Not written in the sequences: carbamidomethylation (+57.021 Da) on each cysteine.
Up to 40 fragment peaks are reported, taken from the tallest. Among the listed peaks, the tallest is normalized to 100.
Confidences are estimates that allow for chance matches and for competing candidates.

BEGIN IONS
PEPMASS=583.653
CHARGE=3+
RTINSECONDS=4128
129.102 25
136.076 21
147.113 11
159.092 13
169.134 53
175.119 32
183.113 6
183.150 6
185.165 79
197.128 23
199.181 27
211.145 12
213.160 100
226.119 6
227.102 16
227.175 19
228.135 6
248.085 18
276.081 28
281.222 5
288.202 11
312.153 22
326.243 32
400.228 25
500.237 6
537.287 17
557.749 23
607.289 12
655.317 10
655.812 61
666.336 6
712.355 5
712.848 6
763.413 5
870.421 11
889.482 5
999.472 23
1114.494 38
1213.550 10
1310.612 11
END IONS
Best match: LVILPVDQ[Deamidated]GFEHGPAR, near certain
Modified residues: deamidation on Q8
Calculated monoisotopic mass: 1747.9257 Da
Share of listed intensity explained: 78%
Backbone bonds with an ion: 11 of 15
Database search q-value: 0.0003
Source protein: fructose-bisphosphate aldolase (MXAN_3743, Q1D5Z8)
Protein positions: 57-72
Protein's organism: Myxococcus xanthus
Residues the ladder does not order: L1-V2, G9-F10, G13-A15
Fragment ions: 175.119 y1 +R; 400.228 y4 +GPA; 537.287 y5 +H; 666.336 y6 +E; 870.421 y8 +GF; 999.472 y9 +Q[Deamidated]; 500.237 y9 2+; 1114.494 y10 +D; 557.749 y10 2+; 1213.550 y11 +V; 607.289 y11 2+; 1310.612 y12 +P; 655.812 y12 2+; 712.355 y13 2+ +L; 213.160 b2 +LV; 326.243 b3 +I; 185.165 a2; 169.134 int. PV-CO; 183.150 int. LP-CO; 197.128 int. PV; 199.181 int. IL-CO; 211.145 int. LP; 226.119 int. GPA; 227.175 int. IL; 312.153 int. PVD

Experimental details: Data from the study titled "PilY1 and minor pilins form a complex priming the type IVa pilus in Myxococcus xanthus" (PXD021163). This one is from Myxococcus xanthus DK 1622. Sample conditions: strain: DK1622 derivative. Enzyme: trypsin. Mass spectrometer used: Q Exactive.